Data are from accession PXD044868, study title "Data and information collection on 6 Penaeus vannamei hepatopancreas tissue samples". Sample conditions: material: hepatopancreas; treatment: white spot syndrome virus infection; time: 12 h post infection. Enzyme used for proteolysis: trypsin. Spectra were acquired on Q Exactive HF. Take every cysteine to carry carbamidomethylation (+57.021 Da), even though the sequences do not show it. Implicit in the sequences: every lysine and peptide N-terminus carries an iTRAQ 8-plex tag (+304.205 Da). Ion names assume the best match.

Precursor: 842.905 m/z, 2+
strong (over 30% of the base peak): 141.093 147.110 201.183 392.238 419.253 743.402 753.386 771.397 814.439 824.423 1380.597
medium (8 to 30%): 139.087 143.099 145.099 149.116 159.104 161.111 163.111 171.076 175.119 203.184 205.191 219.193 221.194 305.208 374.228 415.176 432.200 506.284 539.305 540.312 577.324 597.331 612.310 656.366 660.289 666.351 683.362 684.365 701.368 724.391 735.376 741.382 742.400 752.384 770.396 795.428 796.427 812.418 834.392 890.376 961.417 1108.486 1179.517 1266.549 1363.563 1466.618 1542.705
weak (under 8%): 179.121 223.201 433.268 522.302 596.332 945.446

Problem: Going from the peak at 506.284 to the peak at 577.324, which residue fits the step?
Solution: The gap amounts to 71.040; the matching residue is alanine (A) at residue mass 71.037.

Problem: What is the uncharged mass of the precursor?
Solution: With 1.00728 as the proton mass, (m/z − 1.00728) × 2 = 1683.795 Da.

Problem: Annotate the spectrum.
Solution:
ion	m/z
b1	419.253
parent-NH3²⁺	834.392
y3-NH3	415.176
y11	1266.549
y1	175.119
y5	660.289
y3	432.200
y9	1108.486
y8	961.417
b3	577.324
b2	506.284
b4	724.391
y10	1179.517
y7	890.376
b5	795.428

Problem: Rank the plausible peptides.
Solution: NSAFATENNPCR
Confidence: 0.99

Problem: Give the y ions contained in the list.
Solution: y1, y3, y5, y7, y8, y9, y10 and y11.

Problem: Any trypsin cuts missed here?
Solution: No, none.

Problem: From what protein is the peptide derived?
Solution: Epoxide hydrolase (C7M84_012222, A0A423SZC4), residues 383 to 394.

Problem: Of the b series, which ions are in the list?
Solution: b1, b2, b3, b4 and b5.